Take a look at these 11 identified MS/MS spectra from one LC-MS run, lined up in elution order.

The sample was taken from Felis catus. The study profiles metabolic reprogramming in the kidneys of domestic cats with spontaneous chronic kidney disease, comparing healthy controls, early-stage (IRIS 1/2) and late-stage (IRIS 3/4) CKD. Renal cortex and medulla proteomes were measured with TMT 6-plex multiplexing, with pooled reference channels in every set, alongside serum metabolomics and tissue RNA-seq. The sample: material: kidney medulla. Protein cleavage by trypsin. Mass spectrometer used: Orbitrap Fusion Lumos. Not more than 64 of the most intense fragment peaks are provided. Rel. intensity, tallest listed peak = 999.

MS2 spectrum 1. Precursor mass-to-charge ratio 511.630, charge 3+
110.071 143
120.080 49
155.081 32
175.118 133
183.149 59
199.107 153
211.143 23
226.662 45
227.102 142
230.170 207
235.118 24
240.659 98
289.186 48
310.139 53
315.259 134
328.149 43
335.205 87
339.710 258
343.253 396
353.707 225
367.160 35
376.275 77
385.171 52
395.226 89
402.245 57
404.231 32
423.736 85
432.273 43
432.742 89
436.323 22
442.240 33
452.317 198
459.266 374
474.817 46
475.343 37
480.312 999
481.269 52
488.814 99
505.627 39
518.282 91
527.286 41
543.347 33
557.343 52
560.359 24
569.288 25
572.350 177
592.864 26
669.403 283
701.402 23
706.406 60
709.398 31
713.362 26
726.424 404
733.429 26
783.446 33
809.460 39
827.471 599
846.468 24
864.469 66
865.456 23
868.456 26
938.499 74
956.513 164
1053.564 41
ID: (tmt)-IHPETGPLGGGIR (secure)
Calculated mass: 1531.8674 Da
Fragment assignments: b2 (480.31); y9 (827.47); y8 (726.42); b1 (343.25); y5 (459.27); y7 (669.40); b4^2+ (353.71); intact tag (230.17); a2 (452.32); y6 (572.35); y10 (956.51); int. PE-CO (199.11); immonium H (110.07); int. PE (227.10); a1 (315.26); y1 (175.12); b2^2+ (240.66); y11-H2O^2+ (518.28); b5-H2O^2+ (395.23); b6^2+ (432.74); y7^2+ (335.21); b6-H2O^2+ (423.74); y10-H2O (938.50); b6 (864.47); b4 (706.41); int. PL-CO (183.15); y4 (402.25); int. PET-H2O (310.14); int. PETG (385.17); b7^2+ (481.27); b3^2+ (289.19); int. PET (328.15); y11 (1053.56); y11^2+ (527.29); prec-H2O^3+ (505.63); y9-H2O (809.46); y5-NH3 (442.24); int. GP (155.08); b5^2+ (404.23); y8-NH3 (709.40); b6-H2O (846.47); int. HP (235.12); int. PL (211.14)

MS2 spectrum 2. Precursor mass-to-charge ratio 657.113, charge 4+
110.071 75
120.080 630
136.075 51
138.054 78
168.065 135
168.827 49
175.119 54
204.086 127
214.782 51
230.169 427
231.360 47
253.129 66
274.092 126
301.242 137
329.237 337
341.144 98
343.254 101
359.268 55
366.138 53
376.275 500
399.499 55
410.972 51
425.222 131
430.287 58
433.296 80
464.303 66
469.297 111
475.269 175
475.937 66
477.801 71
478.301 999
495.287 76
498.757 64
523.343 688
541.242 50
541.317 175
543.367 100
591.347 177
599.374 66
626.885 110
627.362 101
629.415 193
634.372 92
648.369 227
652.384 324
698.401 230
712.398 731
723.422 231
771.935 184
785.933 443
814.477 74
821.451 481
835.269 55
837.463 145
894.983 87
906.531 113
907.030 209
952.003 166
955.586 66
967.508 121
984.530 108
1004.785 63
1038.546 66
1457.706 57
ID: (tmt)-VPDGK(tmt)PENQFAFNAEFK(tmt) (secure)
Calculated mass: 2624.4207 Da
Fragment assignments: b5^2+ (478.30); b9^2+ (712.40); y2 (523.34); immonium F (120.08); y1 (376.28); b11^2+ (821.45); b10^2+ (785.93); intact tag (230.17); b1 (329.24); y3 (652.38); y4 (723.42); int. K(tmt)PEN (698.40); b8^2+ (648.37); b7^2+ (591.35); b3 (541.32); b13^2+ (952.00); y5 (837.46); a1 (301.24); y6-NH3 (967.51); b5-H2O^2+ (469.30); y6 (984.53); int. PDGK(tmt) (627.36); int. PEN (341.14); y3-H2O (634.37); b12^2+ (894.98); y7-NH3 (1038.55); b5 (955.59)

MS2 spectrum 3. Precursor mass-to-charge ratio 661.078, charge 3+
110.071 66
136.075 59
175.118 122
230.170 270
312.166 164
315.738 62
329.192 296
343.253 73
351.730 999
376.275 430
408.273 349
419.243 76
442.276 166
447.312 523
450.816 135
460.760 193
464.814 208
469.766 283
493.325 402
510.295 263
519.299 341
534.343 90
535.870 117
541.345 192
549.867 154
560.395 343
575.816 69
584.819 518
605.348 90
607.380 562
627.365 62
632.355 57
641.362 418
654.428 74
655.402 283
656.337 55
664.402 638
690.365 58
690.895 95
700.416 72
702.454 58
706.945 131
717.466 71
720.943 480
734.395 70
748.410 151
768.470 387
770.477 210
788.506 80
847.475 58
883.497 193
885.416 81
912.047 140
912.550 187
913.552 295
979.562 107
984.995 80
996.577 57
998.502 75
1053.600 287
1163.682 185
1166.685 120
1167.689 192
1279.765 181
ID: (tmt)-K(tmt)DLIGIDNLVIPGR (secure)
Calculated mass: 1980.2137 Da
Fragment assignments: b2^2+ (351.73); b8^2+ (664.40); b7^2+ (607.38); b9^2+ (720.94); b5^2+ (493.33); y7 (768.47); b3^2+ (408.27); y3 (329.19); y10 (1053.60); prec-NH3^3+ (655.40); intact tag (230.17); b10^2+ (770.48); b4^2+ (464.81); y8 (883.50); y5 (541.35); y12 (1279.77); y4 (442.28); y3-NH3 (312.17); b6^2+ (549.87); y1 (175.12); y11 (1166.69); y9-NH3 (979.56); y6 (654.43); b2 (702.45); y9 (996.58)

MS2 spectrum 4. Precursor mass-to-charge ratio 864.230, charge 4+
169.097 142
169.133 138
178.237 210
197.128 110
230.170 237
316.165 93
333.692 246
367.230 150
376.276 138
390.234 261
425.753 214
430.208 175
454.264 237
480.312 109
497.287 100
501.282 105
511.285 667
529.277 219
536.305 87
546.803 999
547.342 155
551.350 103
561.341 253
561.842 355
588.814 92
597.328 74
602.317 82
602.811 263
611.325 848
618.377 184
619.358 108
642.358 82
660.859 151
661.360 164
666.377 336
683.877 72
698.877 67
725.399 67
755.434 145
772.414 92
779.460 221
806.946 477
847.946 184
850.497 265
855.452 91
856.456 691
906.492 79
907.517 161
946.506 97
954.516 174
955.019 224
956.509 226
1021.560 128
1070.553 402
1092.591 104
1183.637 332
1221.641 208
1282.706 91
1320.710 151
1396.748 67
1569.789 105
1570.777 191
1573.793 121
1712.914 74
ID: (tmt)-HIADLAGNAEVILPVPAFNVINGGSHAGNK(tmt) (secure)
Calculated mass: 3452.8934 Da
Fragment assignments: b9^2+ (546.80); b10^2+ (611.33); y15^2+ (856.46); b8^2+ (511.29); y9 (1070.55); b4 (666.38); y10 (1183.64); b6 (850.50); b10-NH3^2+ (602.81); b5^2+ (390.23); b4^2+ (333.69); b7^2+ (454.26); intact tag (230.17); y8 (956.51); y17^2+ isotope (955.02); b5 (779.46); int. PAFNV (529.28); b6^2+ (425.75); b10 (1221.64); y15-NH3^2+ (847.95); y4 (618.38); int. PAFN (430.21); y17^2+ (954.52); b11^2+ isotope (661.36); b7 (907.52); y3 (547.34); b11 (1320.71); b11^2+ (660.86); b1 (367.23); y5 (755.43); int. PA (169.10); y1 (376.28); int. PV-CO (169.13); b8 (1021.56); int. PV (197.13); b2 (480.31); b9 (1092.59); b3 (551.35); int. PAF (316.17); y13^2+ (772.41); y11 (1282.71); int. PAFNVI (642.36); b10-H2O^2+ (602.32); y12^2+ (698.88); y12 (1396.75)

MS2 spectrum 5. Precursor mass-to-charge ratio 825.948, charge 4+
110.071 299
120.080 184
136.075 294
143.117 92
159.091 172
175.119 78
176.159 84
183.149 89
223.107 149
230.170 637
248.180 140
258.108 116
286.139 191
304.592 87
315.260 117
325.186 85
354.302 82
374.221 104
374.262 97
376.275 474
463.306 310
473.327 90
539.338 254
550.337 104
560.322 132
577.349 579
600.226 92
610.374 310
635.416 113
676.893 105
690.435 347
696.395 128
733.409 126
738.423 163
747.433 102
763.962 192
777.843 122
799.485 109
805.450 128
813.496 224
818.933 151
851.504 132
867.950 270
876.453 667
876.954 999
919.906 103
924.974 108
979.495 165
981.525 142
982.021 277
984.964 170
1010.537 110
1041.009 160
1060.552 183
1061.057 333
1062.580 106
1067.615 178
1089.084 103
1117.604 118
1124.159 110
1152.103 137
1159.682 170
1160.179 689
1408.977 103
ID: (tmt)-FEGSESLWNK(tmt)DPLTGISYQINSK(tmt) (probable)
Calculated mass: 3299.7646 Da
Fragment assignments: b11^2+ isotope (876.95); b11^2+ (876.45); intact tag (230.17); y3 (577.35); y1 (376.28); y4 (690.44); b15^2+ isotope (1061.06); y2 (463.31); immonium Y (136.08); b13^2+ isotope (982.02); immonium F (120.08); b15^2+ (1060.55); immonium W (159.09); b7 (979.50); b10^2+ (818.93); b13^2+ (981.53); b17-NH3^2+ (1152.10); y3-NH3 (560.32); b12^2+ (924.97)

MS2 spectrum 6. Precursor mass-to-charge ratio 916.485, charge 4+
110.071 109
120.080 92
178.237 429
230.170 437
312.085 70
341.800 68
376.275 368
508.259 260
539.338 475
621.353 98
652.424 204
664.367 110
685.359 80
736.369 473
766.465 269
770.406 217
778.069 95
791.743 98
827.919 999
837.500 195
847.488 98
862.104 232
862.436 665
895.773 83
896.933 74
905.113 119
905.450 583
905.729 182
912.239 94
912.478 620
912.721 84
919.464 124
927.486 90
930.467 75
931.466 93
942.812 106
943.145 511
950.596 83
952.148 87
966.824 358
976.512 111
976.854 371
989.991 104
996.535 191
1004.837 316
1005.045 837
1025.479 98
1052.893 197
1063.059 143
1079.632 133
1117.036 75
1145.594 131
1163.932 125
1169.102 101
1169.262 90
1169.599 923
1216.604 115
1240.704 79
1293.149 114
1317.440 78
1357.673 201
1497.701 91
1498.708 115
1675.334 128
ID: (tmt)-YDLDFK(tmt)SPDDPSRYITPDELANLYK(tmt) (secure)
Calculated mass: 3661.9124 Da
Fragment assignments: b10^2+ (827.92); y15^2+ (1005.05); b18^3+ isotope (862.44); y2 (539.34); b4 (736.37); intact tag (230.17); y21^3+ isotope (976.85); y1 (376.28); y4 (766.47); b2 (508.26); b18^3+ (862.10); b9^2+ (770.41); y3 (652.42); y5 (837.50); y15-NH3^2+ (996.54); y7 (1079.63); b19^3+ (905.11); y21^3+ (976.51); b7^2+ (664.37); b20^3+ (942.81); immonium F (120.08); y6 (950.60); b6 (1240.70)

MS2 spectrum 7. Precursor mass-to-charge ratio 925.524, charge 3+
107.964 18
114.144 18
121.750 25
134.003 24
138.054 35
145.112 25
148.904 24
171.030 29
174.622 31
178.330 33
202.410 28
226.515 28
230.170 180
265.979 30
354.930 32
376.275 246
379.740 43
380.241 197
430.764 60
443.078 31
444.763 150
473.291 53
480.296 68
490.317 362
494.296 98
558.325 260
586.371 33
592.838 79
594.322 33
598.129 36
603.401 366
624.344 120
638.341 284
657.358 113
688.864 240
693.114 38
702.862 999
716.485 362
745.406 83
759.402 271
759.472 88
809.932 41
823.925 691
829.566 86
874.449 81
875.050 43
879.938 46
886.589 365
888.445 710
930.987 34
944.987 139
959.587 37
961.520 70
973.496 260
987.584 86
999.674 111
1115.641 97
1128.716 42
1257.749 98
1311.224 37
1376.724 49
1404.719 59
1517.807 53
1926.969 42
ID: (tmt)-K(tmt)GDEVQC(cam)EIEELGIIINK(tmt) (secure)
Calculated mass: 2773.5504 Da
Fragment assignments: b8^2+ (702.86); b11^2+ (888.45); b10^2+ (823.93); y3 (603.40); y6 (886.59); y4 (716.49); y2 (490.32); b7^2+ (638.34); b9^2+ (759.40); b6^2+ (558.33); b13^2+ (973.50); y1 (376.28); b3^2+ (380.24); intact tag (230.17); b4^2+ (444.76); b12^2+ (944.99); y7 (999.67); b5^2+ (494.30); y9 (1257.75); b6 (1115.64); b3 (759.47); b5 (987.58); y5 (829.57); b8 (1404.72); y2-NH3 (473.29); b9 (1517.81); a8 (1376.72); b11-NH3^2+ (879.94); y8 (1128.72); a5 (959.59); y3-NH3 (586.37)

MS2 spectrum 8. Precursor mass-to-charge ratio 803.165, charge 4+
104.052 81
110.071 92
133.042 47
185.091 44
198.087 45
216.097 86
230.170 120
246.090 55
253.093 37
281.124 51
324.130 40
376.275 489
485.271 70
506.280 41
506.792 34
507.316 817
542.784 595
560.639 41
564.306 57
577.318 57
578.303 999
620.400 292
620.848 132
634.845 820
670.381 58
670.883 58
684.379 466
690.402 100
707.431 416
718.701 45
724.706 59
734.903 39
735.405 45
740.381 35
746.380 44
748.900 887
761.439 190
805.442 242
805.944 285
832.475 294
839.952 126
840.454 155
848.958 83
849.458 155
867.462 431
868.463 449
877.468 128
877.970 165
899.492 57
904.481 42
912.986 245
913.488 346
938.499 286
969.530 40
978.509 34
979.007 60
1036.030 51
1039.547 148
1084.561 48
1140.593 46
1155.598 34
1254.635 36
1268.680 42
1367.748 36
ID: (tmt)-FEALAAHDALVELSGAMNTTAC(cam)SLMK(tmt) (secure)
Calculated mass: 3208.6336 Da
Fragment assignments: b9^2+ (578.30); b12^2+ (748.90); b10^2+ (634.85); y2 (507.32); b8^2+ (542.78); y1 (376.28); b11^2+ (684.38); b15-H2O^2+ (868.46); y5 (867.46); y4 (707.43); b16^2+ isotope (913.49); b6 (832.48); y3 (620.40); y6 (938.50); b13^2+ isotope (805.94); b16^2+ (912.99); b13^2+ (805.44); b5 (761.44); b15^2+ isotope (877.97); b14-H2O^2+ isotope (840.45); y5-H2O (849.46); y7 (1039.55); b15^2+ (877.47); b14-H2O^2+ (839.95); intact tag (230.17); b4 (690.40); immonium H (110.07); int. NT (216.10); b14^2+ (848.96); immonium M (104.05); b7^2+ (485.27); b17^2+ isotope (979.01); b3 (577.32); int. MN (246.09); b8 (1084.56); immonium C(cam) (133.04); y8 (1140.59); int. NT-H2O (198.09); b10 (1268.68); b2 (506.28); int. AHD (324.13); b7 (969.53); int. HD (253.09); y9 (1254.64); b11 (1367.75); b17^2+ (978.51); b9 (1155.60)

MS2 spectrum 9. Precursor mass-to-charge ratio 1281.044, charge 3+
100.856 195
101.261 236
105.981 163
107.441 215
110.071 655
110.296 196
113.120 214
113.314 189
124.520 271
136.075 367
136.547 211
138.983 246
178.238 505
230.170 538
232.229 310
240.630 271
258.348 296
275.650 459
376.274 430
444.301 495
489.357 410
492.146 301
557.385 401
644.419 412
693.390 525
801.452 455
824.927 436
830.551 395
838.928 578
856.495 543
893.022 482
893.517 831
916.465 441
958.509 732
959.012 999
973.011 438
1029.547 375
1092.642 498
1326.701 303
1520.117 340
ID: (tmt)-LTISPDYAYGATGHPGIIPPNATLVFDVELLK(tmt) (probable)
Calculated mass: 3840.1119 Da
Fragment assignments: y14^2+ isotope (893.52); immonium H (110.07); b14^2+ (838.93); b6 (856.50); intact tag (230.17); y7 (1092.64); b2 (444.30); y14^2+ (893.02); y1 (376.27); b4 (644.42); y2 (489.36); b3 (557.39); y5 (830.55); immonium Y (136.08)

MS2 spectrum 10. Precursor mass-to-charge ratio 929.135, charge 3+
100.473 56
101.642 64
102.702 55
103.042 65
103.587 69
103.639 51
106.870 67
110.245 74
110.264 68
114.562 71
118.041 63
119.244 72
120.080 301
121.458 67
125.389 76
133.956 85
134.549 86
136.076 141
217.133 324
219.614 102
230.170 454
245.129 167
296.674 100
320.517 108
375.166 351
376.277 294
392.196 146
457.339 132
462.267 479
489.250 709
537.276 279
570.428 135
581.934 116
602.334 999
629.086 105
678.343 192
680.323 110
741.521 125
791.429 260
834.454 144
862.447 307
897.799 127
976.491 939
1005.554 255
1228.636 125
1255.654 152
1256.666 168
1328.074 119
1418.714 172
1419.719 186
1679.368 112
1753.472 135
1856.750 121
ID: (tmt)-GSDIPYNPFFYSYTLLTDSSIR (probable)
Calculated mass: 2784.3850 Da
Fragment assignments: b4 (602.33); b7 (976.49); b3 (489.25); y4 (462.27); intact tag (230.17); int. PYN (375.17); int. PF-CO (217.13); b6 (862.45); immonium F (120.08); y7 (791.43); y9 (1005.55); y6 (678.34); y12 isotope (1419.72); y12 (1418.71); y11 isotope (1256.67); int. PF (245.13); y11 (1255.65); int. PFF (392.20); a6 (834.45); immonium Y (136.08)

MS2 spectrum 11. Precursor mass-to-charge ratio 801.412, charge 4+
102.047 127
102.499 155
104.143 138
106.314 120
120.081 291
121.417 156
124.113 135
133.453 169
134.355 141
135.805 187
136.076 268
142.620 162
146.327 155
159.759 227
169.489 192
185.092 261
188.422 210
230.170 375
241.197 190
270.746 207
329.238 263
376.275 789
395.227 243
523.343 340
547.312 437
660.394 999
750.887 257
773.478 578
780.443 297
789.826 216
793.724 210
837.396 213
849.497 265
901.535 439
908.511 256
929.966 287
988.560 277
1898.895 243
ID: (tmt)-VSMILQSPAFC(cam)EELESMIQEQFK(tmt) (probable)
Calculated mass: 3201.6166 Da
Fragment assignments: b4 (660.39); y1 (376.28); b5 (773.48); b6 (901.54); b3 (547.31); intact tag (230.17); y2 (523.34); y4 (780.44); immonium F (120.08); b7 (988.56); b1 (329.24); int. SP (185.09); y5 (908.51)